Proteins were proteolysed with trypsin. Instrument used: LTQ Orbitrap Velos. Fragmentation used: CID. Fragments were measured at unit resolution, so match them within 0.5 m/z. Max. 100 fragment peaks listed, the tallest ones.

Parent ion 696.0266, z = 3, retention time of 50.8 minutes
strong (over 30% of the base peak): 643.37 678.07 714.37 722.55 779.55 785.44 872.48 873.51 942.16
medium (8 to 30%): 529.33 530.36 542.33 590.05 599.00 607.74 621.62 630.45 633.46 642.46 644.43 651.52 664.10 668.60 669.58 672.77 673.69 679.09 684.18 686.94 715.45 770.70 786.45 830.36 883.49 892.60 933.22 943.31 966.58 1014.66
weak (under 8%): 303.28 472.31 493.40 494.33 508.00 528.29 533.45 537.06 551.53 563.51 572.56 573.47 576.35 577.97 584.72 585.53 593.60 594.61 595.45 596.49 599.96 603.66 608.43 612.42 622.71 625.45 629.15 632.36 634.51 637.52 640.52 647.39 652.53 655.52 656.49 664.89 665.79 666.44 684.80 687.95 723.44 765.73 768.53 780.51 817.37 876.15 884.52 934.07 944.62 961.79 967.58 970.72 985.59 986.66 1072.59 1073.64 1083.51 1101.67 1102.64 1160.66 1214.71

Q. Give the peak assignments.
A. {"303.28": "y3", "493.40": "y10^2", "529.33": "y5", "530.36": "y5 M+1", "542.33": "b10-H2O^2", "599.00": "b11-H2O^2", "607.74": "b11^2", "642.46": "b12-H2O^2", "643.37": "y6", "644.43": "y6 M+1", "651.52": "b12^2", "678.07": "b13-H2O^2", "686.94": "b13^2", "714.37": "y7", "715.45": "y7 M+1", "722.55": "b14^2", "779.55": "b15^2", "785.44": "y8", "786.45": "y8 M+1", "830.36": "b7", "872.48": "y9", "873.51": "y9 M+1", "883.49": "b17-H2O^2", "892.60": "b17^2", "933.22": "b18-H2O^2", "942.16": "b18^2", "985.59": "y10", "986.66": "y10 M+1", "1014.66": "b9", "1072.59": "y11", "1083.51": "b10-H2O", "1101.67": "b10", "1102.64": "b10 M+1", "1214.71": "b11"}

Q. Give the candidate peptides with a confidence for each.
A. TKDDIEQIASISAANPEVGK
Estimated probability: 99%

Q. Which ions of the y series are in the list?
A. y3, y5, y6, y7, y8, y9, y10 and y11.

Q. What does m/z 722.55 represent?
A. The m/z 722.55 peak is b14^2, meaning the first 14 residues (TKDDIEQIASISAA), charge 2+.